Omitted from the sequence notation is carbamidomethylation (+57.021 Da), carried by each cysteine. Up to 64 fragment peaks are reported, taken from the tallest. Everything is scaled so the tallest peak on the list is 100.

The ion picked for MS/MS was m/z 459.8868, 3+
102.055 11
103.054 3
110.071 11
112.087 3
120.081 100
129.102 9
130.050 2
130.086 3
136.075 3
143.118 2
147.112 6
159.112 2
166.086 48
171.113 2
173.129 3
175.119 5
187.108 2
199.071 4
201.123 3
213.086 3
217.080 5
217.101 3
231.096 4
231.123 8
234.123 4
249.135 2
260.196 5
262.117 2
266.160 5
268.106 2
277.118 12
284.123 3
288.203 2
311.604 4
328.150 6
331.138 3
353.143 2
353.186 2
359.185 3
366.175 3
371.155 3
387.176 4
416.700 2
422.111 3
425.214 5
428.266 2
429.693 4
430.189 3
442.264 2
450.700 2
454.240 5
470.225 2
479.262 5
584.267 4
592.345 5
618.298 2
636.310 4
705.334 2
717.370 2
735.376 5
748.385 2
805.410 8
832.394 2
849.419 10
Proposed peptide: KHPDASVNFSEF
Certainty: 85%
Runners-up: -
Theoretical neutral mass: 1376.6361 Da; Cleavages seen: 5 of 11; Neutral mass: 1376.639 Da
Peak labels:
m/z 166.086: y1
m/z 266.160: b2
m/z 636.310: b6
m/z 735.376: b7
m/z 849.419: b8
m/z 425.214: b8++
m/z 277.118: y2-H2O
m/z 249.135: b2-NH3
m/z 618.298: b6-H2O
m/z 717.370: b7-H2O
m/z 359.185: b7-H2O++
m/z 832.394: b8-NH3
m/z 416.700: b8-NH3++
m/z 159.112: int. SV-CO
m/z 187.108: int. SV
m/z 199.071: int. SE-H2O
m/z 213.086: int. PD
m/z 217.080: int. SE
m/z 234.123: int. NF-CO
m/z 262.117: int. NF
m/z 284.123: int. PDA
m/z 371.155: int. PDAS
m/z 470.225: int. PDASV
m/z 584.267: int. PDASVN
m/z 102.055: immonium E
m/z 110.071: immonium H
m/z 120.081: immonium F

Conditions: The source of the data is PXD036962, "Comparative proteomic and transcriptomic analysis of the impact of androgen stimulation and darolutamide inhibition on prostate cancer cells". Species: Homo sapiens. Sample conditions: strain: VCaP; material: prostate cancer cell line. Proteolysis was carried out with trypsin. Precursors were fragmented using HCD; instrument: Q Exactive Plus.